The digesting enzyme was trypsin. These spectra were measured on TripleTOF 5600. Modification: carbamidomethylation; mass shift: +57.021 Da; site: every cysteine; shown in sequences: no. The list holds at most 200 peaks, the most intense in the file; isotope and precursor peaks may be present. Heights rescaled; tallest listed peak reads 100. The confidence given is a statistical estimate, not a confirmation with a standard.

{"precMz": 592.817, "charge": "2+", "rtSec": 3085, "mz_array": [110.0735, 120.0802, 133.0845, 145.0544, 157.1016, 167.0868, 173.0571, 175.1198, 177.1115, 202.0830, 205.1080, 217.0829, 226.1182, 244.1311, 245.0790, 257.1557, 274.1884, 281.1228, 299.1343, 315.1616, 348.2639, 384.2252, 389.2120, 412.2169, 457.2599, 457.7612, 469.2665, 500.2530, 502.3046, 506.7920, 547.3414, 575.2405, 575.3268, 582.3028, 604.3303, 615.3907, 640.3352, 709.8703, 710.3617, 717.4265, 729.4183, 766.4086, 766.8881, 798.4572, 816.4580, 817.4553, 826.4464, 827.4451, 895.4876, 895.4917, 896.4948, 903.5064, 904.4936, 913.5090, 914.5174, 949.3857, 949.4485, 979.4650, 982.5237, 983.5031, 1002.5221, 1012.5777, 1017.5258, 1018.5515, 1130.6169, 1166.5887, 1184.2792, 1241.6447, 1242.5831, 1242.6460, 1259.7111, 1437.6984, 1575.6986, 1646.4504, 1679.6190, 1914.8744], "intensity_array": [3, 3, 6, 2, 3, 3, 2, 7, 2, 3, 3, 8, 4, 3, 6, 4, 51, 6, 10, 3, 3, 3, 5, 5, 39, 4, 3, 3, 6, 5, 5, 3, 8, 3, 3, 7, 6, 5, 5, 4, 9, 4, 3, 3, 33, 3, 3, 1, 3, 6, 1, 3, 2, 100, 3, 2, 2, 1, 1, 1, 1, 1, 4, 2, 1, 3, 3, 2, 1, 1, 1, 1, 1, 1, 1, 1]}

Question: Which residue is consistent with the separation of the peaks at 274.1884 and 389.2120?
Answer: Taking the difference yields 115.0236, in agreement with aspartate (D), residue mass 115.0269.

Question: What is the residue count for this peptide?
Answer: Residues: 11.

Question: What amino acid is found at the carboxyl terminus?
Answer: The residue is arginine (R).

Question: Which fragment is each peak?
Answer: 175.1198 -> y_1, 274.1884 -> y_2, 389.2120 -> y_3, 502.3046 -> y_4, 615.3907 -> y_5, 729.4183 -> y_6, 816.4580 -> y_7, 913.5090 -> y_8, 457.2599 -> y_8^2, 1012.5777 -> y_9, 506.7920 -> y_9^2, 173.0571 -> b_2, 257.1557 -> y_2-NH3, 798.4572 -> y_7-H2O, 895.4917 -> y_8-H2O, 244.1311 -> a_3, 202.0830 -> int. SN, 281.1228 -> int. PSN-H2O, 299.1343 -> int. PSN, 412.2169 -> int. PSNL, 640.3352 -> int. PSNLLD, 457.7612 -> y_8^2+i, 817.4553 -> y_7+i, 896.4948 -> y_8-H2O+i, 914.5174 -> y_8+i

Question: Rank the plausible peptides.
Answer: GDVPSNLLDVR
Match probability: 0.99

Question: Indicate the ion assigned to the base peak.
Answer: For m/z 913.5090, the assignment is y_8: the last 8 residues (PSNLLDVR), charge 1+.

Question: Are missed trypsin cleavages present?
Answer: No missed sites.

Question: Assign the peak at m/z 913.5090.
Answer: That's y_8 at m/z 913.5090, in other words the last 8 residues (PSNLLDVR), charge 1+.

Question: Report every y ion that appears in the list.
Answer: y1, y2, y3, y4, y5, y6, y7, y8 and y9.